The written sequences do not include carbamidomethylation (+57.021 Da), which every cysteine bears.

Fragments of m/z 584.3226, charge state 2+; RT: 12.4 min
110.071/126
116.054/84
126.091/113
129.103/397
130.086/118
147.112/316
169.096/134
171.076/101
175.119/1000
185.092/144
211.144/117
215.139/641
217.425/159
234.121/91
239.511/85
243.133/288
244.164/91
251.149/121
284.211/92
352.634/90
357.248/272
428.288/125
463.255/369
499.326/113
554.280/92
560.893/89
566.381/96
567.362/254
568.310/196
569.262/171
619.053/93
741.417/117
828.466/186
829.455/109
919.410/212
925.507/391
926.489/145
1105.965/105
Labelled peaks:
147.112 y1 +K
357.248 y3 +PI
428.288 y4 +A
499.326 y5 +A
741.417 y7 +NQ
828.466 y8 +S
925.507 y9 +P
463.255 y9(2+)
243.133 b2 +IE
129.103 y1-18
130.086 y1-17
215.139 a2
569.262 internal PSNQAA
Shortlist: {"IEPSNQAAPIK": "99%"}
Modifications: none
Formula: C51H86N14O17
Precursor error: +0.9 ppm
Share of listed intensity explained: 47%
Cleavages seen: 7 of 10
Protein match: Uncharacterized protein (H312_02034, A0A059EZX6)
Location: 469-479
Organism: Anncaliia algerae
Precursor neutral mass: 1166.631 Da
Order not fixed by the main ion series: I1-E2, N5-Q6, P9-I10

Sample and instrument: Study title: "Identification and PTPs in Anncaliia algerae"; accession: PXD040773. The sample analysed here came from Anncaliia algerae. Sample details: material: purified polar tubes from germinated spores; extract: 2.5% SDS extract. Cleavage enzyme: trypsin. MS instrument: Q Exactive HF | fragmentation: HCD.